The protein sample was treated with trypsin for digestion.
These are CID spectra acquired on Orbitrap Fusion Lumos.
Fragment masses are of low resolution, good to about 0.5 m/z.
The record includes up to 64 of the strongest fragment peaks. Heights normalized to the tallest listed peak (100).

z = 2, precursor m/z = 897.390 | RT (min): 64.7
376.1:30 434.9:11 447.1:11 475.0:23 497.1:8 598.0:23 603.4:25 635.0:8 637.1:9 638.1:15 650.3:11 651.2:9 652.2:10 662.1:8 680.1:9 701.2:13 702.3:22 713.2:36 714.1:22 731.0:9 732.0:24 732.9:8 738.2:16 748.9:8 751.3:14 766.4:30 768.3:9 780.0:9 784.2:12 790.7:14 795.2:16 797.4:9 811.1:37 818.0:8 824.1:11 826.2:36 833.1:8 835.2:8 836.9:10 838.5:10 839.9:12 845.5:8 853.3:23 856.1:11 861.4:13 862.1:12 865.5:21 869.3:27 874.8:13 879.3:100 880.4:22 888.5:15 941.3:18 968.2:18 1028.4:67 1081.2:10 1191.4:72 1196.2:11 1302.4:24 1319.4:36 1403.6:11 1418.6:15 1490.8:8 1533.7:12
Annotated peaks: 1191.4 y9 | 1028.4 y8 | 713.2 y5 | 826.2 y6 | 1319.4 y10 | 376.1 b3 | 766.4 b6 | 1302.4 y10-NH3 | 598.0 y4 | 853.3 b7 | 475.0 b4 | 941.3 y7 | 968.2 b8 | 738.2 a6 | 888.5 parent-H2O++ | 1418.6 y11 | 1533.7 y12 | 447.1 a4 | 835.2 b7-H2O
Leading candidate: PYDVQYSDIDYMER 99%
Calculated monoisotopic mass: 1792.7614 Da
Matched intensity: 43%
Backbone bonds with an ion: 9 of 13
Protein match: Sucrase-isomaltase, intestinal (Mgam, A0A571BF69)
Organism: Mus musculus
Termini: one end was not made by the enzyme